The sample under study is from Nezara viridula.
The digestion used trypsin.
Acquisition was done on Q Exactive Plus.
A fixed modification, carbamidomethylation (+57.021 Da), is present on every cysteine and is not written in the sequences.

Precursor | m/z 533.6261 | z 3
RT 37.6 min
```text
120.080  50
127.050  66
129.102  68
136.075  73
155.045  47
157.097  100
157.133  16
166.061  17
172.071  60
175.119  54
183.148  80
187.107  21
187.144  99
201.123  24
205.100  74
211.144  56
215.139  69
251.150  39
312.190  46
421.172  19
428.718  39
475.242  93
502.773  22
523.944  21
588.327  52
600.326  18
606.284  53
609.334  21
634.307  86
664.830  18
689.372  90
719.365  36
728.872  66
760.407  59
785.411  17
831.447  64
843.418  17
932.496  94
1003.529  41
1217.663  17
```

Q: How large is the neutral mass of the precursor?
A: Computed: 1597.856 Da. Method: (m/z − 1.00728) × 3.

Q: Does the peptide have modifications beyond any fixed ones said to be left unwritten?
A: Negative.

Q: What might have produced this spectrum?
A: GNPLTLATAATIYHR, 99%

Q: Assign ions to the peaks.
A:
- 175.119: y1
- 475.242: y3
- 588.327: y4
- 689.372: y5
- 760.407: y6
- 831.447: y7
- 932.496: y8
- 1003.529: y9
- 1217.663: y11
- 609.334: y11²⁺
- 172.071: b2
- 600.326: y11-H2O²⁺
- 155.045: b2-NH3
- 312.190: internal PLT
- 136.075: imm Y